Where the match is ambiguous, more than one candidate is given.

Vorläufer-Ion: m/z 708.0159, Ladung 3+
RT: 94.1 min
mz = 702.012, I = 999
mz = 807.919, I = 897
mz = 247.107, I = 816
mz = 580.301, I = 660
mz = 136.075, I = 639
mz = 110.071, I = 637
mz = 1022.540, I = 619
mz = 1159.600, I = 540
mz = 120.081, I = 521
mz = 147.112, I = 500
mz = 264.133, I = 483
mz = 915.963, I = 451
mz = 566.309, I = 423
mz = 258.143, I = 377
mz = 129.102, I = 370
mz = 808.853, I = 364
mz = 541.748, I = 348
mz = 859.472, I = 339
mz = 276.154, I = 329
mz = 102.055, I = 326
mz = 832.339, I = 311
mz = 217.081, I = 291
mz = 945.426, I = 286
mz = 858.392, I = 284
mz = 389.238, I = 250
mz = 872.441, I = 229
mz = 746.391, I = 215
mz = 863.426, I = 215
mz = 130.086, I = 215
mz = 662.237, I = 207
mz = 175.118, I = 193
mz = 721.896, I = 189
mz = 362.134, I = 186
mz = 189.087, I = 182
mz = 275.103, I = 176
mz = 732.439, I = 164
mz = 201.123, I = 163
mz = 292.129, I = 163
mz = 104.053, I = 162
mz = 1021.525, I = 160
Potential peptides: {"QYSEGDVAIHYLEEVIEK": 0.99}
Mods: none
Mass error: -0.4 ppm
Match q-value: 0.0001
Taxon: Marchantia polymorpha
Observed mass: 2121.026 Da
Interpreted peaks:
102.055	immonium E
110.071	immonium H
129.102	y1-H2O
130.086	y1-NH3
136.075	immonium Y
147.112	y1
189.087	int SE-CO
217.081	int SE
258.143	y2-H2O
264.133	a2
275.103	b2-NH3
276.154	y2
292.129	b2
362.134	b3-NH3
389.238	y3
541.748	b10-H2O 2+
580.301	y9 2+
662.237	b6-H2O
702.012	prec-H2O 3+
721.896	y12 2+
746.391	y6
807.919	y14 2+
832.339	b8-H2O
858.392	b15-H2O 2+
859.472	y7
872.441	y15 2+
915.963	y16 2+
945.426	b9-H2O
1022.540	y8
1159.600	y9

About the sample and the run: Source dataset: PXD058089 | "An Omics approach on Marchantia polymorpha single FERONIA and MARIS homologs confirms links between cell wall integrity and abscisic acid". Species: Marchantia polymorpha. Sample conditions: run type: fraction series; material: thallus with rhizoids; pooled conditions: Tak-1, Tak-2, Mpfer-1, Mpmri-1; extract: strong cation exchange fractionation; fraction: SCX fraction 7. The protein sample was treated with trypsin for digestion. Note that the data were acquired on Q Exactive Plus with HCD fragmentation.